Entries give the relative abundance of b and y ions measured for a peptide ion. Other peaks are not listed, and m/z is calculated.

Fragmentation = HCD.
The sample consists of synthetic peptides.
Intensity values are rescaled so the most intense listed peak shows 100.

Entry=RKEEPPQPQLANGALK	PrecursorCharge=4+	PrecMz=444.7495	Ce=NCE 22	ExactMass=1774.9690
# m/e,Height,Ion
147.113,2,y1
260.197,2,y2
289.156,3,b7^3+
320.674,2,b5^2+
321.507,2,b8^3+
364.193,12,b9^3+
369.201,5,b6^2+
388.255,4,y4
401.888,5,b10^3+
433.230,100,b7^2+
456.269,4,y9^2+
481.756,10,b8^2+
502.298,3,y5
543.289,2,b4
545.786,60,b9^2+
573.336,3,y6
602.328,22,b10^2+
637.846,1,b11^2+
686.420,4,y7
865.453,2,b7

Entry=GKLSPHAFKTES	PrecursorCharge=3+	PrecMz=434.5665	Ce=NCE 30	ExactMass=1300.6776
# m/e,Height,Ion
106.050,14,y1
186.124,47,b2
235.092,2,y2
299.208,10,b3
306.155,5,y5^2+
310.679,25,b6^2+
336.140,4,y3
346.198,5,b7^2+
386.240,9,b4
410.203,65,y7^2+
419.732,6,b8^2+
458.730,100,y8^2+
464.235,12,y4
483.293,8,b5
483.780,3,b9^2+
502.246,27,y9^2+
534.303,3,b10^2+
558.788,38,y10^2+
611.304,20,y5
620.352,2,b6
682.341,34,y6
691.389,2,b7
819.400,11,y7
916.452,9,y8

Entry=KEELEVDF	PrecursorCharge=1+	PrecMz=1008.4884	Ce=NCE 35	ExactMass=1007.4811
# m/e,Height,Ion
166.086,9,y1
258.145,62,b2
281.113,23,y2
380.182,7,y3
387.187,84,b3
500.271,62,b4
509.224,2,y4
622.308,2,y5
629.314,100,b5
728.383,70,b6
843.409,49,b7

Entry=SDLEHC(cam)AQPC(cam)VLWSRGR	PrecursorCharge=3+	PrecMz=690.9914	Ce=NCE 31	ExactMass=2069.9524
# m/e,Height,Ion
175.119,2,y1
203.066,7,b2
316.150,13,b3
331.180,3,y5^2+
445.193,4,b4
475.274,3,y4
565.798,27,y9^2+
582.252,12,b5
629.827,11,y10^2+
661.353,2,y5
665.346,40,y11^2+
742.282,6,b6
745.361,100,y12^2+
774.437,3,y6
813.320,4,b7
813.891,70,y13^2+
878.412,30,y14^2+
934.954,6,y15^2+
941.378,11,b8
1130.589,3,y9